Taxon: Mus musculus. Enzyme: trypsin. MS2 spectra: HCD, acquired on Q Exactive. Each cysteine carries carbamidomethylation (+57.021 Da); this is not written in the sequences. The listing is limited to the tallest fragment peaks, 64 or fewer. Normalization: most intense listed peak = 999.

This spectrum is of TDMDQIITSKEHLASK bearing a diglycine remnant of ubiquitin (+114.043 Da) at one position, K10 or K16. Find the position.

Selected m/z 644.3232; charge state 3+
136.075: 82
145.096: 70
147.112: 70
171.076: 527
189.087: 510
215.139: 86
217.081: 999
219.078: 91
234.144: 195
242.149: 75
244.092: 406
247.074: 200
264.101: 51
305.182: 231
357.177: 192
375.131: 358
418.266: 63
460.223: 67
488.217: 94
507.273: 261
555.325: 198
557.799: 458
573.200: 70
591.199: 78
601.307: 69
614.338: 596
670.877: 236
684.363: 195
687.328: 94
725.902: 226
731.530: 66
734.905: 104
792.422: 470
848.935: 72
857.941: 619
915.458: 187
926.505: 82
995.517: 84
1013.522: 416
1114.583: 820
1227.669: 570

The assignment to K10 agrees with y3 at 305.182, y5 at 555.325 and y6 at 684.363, while the assignment to K16 does not. Site assignment: K10 (TDMDQIITSK[GG]EHLASK).

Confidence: very strong, 99%
Ions assigned: 217.081 [b2]; 1114.583 [y9]; 857.941 [y14^2]; 614.338 [y10^2]; 1227.669 [y10]; 189.087 [a2]; 792.422 [y13^2]; 557.799 [y9^2]; 1013.522 [y8]; 244.092 [int DQ]; 375.131 [int MDQ]; 507.273 [y8^2]; 670.877 [y11^2]; 305.182 [y3]; 725.902 [y12-H2O^2]; 247.074 [int DM]; 555.325 [y5]; 684.363 [y6]; 234.144 [y2]; 357.177 [int DQI]; 915.458 [y15^2]; 734.905 [y12^2]; 488.217 [int MDQI]; 219.078 [int DM-CO]; 215.139 [int IT]; 995.517 [y8-H2O]; 926.505 [y7]; 591.199 [b5]; 242.149 [int QI]; 848.935 [y14-H2O^2]; 573.200 [b5-H2O]; 147.112 [y1]; 418.266 [y4]